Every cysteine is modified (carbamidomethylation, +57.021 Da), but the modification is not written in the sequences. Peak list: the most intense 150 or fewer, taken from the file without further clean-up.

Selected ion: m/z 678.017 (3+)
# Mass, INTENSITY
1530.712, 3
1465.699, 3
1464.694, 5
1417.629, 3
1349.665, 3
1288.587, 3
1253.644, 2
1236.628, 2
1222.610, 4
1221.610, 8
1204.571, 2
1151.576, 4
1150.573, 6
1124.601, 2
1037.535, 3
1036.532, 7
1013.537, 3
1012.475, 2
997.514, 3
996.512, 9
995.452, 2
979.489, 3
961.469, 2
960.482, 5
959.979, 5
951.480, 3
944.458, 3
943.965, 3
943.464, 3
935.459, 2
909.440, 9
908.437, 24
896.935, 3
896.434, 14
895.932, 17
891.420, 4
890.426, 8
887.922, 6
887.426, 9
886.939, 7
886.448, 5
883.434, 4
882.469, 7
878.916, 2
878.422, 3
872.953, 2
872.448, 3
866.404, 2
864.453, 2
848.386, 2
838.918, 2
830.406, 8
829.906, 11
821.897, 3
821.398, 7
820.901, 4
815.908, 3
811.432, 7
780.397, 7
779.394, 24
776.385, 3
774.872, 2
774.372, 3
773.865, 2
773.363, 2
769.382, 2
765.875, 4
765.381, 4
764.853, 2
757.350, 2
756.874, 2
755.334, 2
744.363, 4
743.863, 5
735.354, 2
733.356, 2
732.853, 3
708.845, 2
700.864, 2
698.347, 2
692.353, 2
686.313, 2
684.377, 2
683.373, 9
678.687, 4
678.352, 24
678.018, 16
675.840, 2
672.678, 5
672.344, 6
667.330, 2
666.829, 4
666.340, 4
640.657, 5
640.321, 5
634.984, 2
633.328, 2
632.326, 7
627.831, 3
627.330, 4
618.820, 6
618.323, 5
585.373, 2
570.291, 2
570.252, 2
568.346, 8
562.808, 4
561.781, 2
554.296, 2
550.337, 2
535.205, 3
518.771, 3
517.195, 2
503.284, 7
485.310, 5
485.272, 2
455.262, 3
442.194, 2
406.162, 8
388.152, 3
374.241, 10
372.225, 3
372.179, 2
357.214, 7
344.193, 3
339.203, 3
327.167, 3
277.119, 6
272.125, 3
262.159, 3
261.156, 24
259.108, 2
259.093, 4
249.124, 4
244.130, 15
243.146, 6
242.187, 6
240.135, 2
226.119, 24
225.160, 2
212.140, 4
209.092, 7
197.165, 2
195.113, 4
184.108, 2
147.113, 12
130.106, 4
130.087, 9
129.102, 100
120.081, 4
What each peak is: none made
Peptide candidates: no peptide assigned

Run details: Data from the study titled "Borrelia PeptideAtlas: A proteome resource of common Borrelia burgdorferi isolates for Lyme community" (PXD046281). The sample under study is from Borreliella burgdorferi. The sample: run type: fraction series; strain: B31-5A4; extract: total proteome, high pH reversed-phase fractionation; fraction: fraction 11.